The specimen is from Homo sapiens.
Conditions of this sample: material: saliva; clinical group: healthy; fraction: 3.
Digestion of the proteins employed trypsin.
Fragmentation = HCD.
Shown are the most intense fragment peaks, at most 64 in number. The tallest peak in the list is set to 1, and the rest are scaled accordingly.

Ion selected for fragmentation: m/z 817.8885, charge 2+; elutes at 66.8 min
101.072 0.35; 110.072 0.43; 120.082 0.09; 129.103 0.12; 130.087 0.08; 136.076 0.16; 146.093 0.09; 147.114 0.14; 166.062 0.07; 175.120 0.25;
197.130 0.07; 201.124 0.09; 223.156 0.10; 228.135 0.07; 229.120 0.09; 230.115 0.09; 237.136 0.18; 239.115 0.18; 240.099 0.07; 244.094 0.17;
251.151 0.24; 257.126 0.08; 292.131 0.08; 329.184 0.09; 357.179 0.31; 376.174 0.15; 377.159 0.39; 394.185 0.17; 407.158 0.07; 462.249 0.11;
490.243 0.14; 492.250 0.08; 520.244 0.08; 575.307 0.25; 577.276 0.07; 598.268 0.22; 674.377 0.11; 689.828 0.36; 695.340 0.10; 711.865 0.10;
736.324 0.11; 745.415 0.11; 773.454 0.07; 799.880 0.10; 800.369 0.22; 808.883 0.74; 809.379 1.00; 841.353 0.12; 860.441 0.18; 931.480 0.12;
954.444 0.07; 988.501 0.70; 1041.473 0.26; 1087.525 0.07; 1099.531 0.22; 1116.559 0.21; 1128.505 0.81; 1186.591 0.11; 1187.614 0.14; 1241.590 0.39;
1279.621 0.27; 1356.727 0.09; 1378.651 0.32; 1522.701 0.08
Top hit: QQHLSSLQDYMQ[+0.9840]R
ID confidence: 98%
Lower-ranked matches: -
Mods: deamidation on Q12; Theoretical neutral mass: 1633.7519 Da; Matched intensity: 63%; Backbone bonds with an ion: 8 of 12; Protein match: Periplakin (PPL, O60437); Observed mass: 1633.762 Da
Peak assignments: 101.07: a1 | 110.07: imm. H | 136.08: imm. Y | 175.12: y1 | 201.12: int(LS) | 223.16: int(HL-CO) | 239.12: b2-H2O | 240.10: b2-NH3 | 244.09: int(QD) | 251.15: int(HL) | 257.13: b2 | 329.18: int(SLQ) | 357.18: int(LQD) | 376.17: b3-H2O | 377.16: b3-NH3 | 394.19: b3 | 407.16: int(QDY) | 490.24: b4-NH3 | 520.24: int(LQDY) | 577.28: b5-NH3 | 598.27: y4 | 689.83: y11^2+ | 808.88: prec-H2O^2+ | 809.38: prec-NH3^2+ | 841.35: y6 | 954.44: y7 | 1041.47: y8 | 1128.51: y9 | 1241.59: y10 | 1378.65: y11